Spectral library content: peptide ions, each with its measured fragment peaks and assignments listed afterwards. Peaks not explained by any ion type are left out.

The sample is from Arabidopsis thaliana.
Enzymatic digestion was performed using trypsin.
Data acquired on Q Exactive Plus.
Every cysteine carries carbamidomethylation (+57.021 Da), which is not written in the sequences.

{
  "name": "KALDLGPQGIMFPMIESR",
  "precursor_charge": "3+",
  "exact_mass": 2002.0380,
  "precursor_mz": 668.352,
  "mz": [158.092,175.118,262.150,366.687,440.747,504.277,635.318,732.369,879.436,880.482,993.569,1010.473,1124.600],
  "intensity": [10,28,15,26,15,9,33,100,35,46,14,36,16],
  "label": ["y1-NH3","y1","y2","y6++","b9++","y4","y5","y6","y7","b9","b10","y8","b11"]
}
Probability correct: 0.99

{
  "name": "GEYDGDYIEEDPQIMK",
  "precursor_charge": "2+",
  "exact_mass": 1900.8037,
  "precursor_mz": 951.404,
  "mz": [136.076,147.113,159.077,187.072,226.119,251.102,278.153,279.097,288.082,336.120,339.204,350.135,391.238,451.147,522.187,616.349,619.199,637.209,731.372,800.269,860.419,989.460,1102.551,1265.611,1437.647,1552.685],
  "intensity": [68,15,12,18,13,5,10,13,9,8,11,11,7,27,5,100,11,10,10,10,19,39,44,14,12,7],
  "label": ["immonium Y","y1","a2","b2","internal PQ","internal YD-CO","y2","internal YD","internal DGD","internal YDG","internal PQI","b3","y3","internal YDGD","b5","y5","b6-H2O","b6","y6","b7","y7","y8","y9","y10","y12","y13"]
}
Probability correct: 0.90

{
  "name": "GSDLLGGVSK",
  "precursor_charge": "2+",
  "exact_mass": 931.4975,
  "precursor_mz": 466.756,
  "mz": [72.081,84.081,86.097,88.040,117.066,127.050,129.102,130.086,145.061,147.113,171.112,201.123,216.134,228.135,229.117,234.145,242.077,260.087,327.203,345.177,373.174,390.235,447.256,560.339,673.425,788.452],
  "intensity": [35,34,100,9,15,13,55,10,21,20,10,19,7,6,8,28,34,36,8,11,12,8,67,55,11,14],
  "label": ["immonium V","immonium K-NH3","immonium L/I","immonium D","a2","b2-H2O","y1-H2O","y1-NH3","b2","y1","internal LG","internal DL-CO","y2-H2O","internal LGG","internal DL","y2","b3-H2O","b3","internal LGGV","a4","b4","y4","y5","y6","y7","y8"]
}
Probability correct: 0.99

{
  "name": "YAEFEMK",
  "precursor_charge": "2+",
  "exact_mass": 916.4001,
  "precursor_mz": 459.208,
  "mz": [84.045,84.081,102.055,104.053,120.081,129.102,130.086,136.076,147.113,207.113,235.110,278.153,554.266,683.304,754.341],
  "intensity": [9,38,8,22,41,46,20,100,36,28,9,14,8,11,16],
  "label": ["immonium E-H2O","immonium K-NH3","immonium E","immonium M","immonium F","y1-H2O","y1-NH3","immonium Y","y1","a2","b2","y2","y4","y5","y6"]
}
Probability correct: 0.99